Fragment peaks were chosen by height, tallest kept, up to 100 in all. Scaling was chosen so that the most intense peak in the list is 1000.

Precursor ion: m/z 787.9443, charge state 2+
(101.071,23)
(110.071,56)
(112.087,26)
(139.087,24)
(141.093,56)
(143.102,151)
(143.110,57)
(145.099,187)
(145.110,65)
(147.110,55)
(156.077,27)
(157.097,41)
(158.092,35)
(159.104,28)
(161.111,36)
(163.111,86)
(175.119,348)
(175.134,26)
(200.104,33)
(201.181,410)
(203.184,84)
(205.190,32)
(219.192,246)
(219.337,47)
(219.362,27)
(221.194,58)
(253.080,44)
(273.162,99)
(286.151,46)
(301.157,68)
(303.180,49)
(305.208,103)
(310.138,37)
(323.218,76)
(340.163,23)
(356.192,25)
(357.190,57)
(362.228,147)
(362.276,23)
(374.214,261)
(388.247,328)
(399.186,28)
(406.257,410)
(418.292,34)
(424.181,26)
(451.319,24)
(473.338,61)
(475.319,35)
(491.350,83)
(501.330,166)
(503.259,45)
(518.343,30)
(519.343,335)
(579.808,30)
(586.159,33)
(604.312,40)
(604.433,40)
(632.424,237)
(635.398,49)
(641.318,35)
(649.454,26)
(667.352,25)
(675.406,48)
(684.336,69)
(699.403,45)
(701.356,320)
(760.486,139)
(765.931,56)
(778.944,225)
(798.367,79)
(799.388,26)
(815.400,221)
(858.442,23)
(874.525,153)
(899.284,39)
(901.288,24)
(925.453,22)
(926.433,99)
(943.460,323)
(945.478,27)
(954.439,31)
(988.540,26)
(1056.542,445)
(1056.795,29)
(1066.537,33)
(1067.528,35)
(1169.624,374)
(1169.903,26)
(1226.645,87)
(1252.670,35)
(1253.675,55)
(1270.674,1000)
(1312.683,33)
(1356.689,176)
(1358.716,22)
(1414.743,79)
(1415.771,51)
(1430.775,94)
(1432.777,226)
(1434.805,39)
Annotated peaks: 175.119 (y1); 303.180 (y2); 374.214 (y3); 503.259 (y4); 701.356 (y6); 815.400 (y7); 943.460 (y8); 1056.542 (y9); 1169.624 (y10); 406.257 (b1); 519.343 (b2); 632.424 (b3); 760.486 (b4); 874.525 (b5); 158.092 (y1-NH3); 286.151 (y2-NH3); 357.190 (y3-NH3); 684.336 (y6-NH3); 798.367 (y7-NH3); 925.453 (y8-H2O); 926.433 (y8-NH3); 501.330 (b2-H2O); 491.350 (a2); 604.433 (a3); 778.944 (prec-H2O²⁺); 200.104 (int. AQ); 340.163 (int. QNP); 356.192 (int. IQN); 399.186 (int. PTEA); 101.071 (immonium Q); 112.087 (immonium R-NH3)
Ranked matches: {"(itraq8)-TIIQNPTEAQR": "99%"}
Modified residues: an iTRAQ 8-plex tag on the N-terminus | Monoisotopic mass: 1573.8731 Da | Error: +0.6 ppm | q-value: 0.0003 | Precursor neutral mass: 1573.874 Da | Residues whose order the peaks leave open: P6-T7

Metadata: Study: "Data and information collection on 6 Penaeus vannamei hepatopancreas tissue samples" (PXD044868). The sample originates from Penaeus vannamei. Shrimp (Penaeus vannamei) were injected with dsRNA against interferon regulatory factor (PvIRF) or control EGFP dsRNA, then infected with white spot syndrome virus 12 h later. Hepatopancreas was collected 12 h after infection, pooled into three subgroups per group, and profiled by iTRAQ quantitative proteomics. Sample details: material: hepatopancreas; treatment: white spot syndrome virus infection; time: 12 h post infection. Proteins were subjected to digestion with trypsin. Acquired on Q Exactive HF.